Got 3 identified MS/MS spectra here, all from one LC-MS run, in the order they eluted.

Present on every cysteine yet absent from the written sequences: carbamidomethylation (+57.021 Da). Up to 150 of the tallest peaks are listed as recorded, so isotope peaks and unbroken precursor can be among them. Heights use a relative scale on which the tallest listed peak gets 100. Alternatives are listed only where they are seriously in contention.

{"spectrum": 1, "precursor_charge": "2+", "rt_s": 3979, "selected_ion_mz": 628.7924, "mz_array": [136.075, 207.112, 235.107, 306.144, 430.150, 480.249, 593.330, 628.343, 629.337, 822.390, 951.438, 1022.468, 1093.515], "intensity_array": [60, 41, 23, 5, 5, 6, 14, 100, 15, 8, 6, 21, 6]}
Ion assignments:
| m/z | ion |
|---|---|
| 480.249 | y(4) |
| 593.330 | y(5) |
| 822.390 | y(7) |
| 951.438 | y(8) |
| 1022.468 | y(9) |
| 1093.515 | y(10) |
| 235.107 | b(2) |
| 306.144 | b(3) |
| 207.112 | a(2) |
| 136.075 | imm Y |
Sequence: YAAENDLGFEK [high, 99%]

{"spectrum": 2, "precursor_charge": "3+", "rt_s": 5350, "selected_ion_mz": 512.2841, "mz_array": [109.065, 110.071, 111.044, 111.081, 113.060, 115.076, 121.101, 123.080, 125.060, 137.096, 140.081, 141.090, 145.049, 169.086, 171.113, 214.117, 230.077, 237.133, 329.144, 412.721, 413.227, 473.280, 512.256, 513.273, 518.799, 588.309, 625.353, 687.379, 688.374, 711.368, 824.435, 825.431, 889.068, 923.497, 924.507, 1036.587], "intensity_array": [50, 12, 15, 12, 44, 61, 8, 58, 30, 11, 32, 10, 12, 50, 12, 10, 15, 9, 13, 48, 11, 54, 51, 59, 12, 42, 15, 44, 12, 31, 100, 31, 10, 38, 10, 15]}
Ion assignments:
| m/z | ion |
|---|---|
| 473.280 | y(5) |
| 588.309 | y(6) |
| 687.379 | y(7) |
| 824.435 | y(8) |
| 412.721 | y(8)^2 |
| 923.497 | y(9) |
| 1036.587 | y(10) |
| 518.799 | y(10)^2 |
| 625.353 | y(13)^2 |
| 711.368 | y(15)^2 |
| 171.113 | b(2) |
| 214.117 | GGV internal |
| 230.077 | GDG internal |
| 237.133 | VH internal |
| 329.144 | DGGV internal |
| 110.071 | imm H |
| 825.431 | y(8)+i |
| 924.507 | y(9)+i |
Sequence: LGDGGVLVHVDLGAGR [high, 99%]

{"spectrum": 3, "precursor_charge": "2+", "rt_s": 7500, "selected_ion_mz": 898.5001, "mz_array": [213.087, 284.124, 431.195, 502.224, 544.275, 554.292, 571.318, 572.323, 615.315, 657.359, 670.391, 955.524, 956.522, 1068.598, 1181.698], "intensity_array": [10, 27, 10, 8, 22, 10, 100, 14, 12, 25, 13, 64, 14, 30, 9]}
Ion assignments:
| m/z | ion |
|---|---|
| 571.318 | y(6) |
| 670.391 | y(7) |
| 955.524 | y(10) |
| 1068.598 | y(11) |
| 1181.698 | y(12) |
| 615.315 | b(6) |
| 554.292 | y(6)-NH3 |
| 213.087 | PD internal |
| 284.124 | APD internal |
| 431.195 | PDAF internal |
| 544.275 | PDAFL internal |
| 657.359 | PDAFLL internal |
| 572.323 | y(6)+i |
| 956.522 | y(10)+i |
Sequence: IAPDAFLLGEVVPGNGVK [fairly high, 90%]

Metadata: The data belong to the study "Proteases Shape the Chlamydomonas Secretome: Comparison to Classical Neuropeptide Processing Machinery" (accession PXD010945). Taxonomy: Chlamydomonas reinhardtii. Recorded for this sample: material: soluble secretome of mating gametes; extract: SDS-PAGE gel slice, tryptic digest. The proteins underwent trypsin digestion. These spectra were measured on Orbitrap Fusion.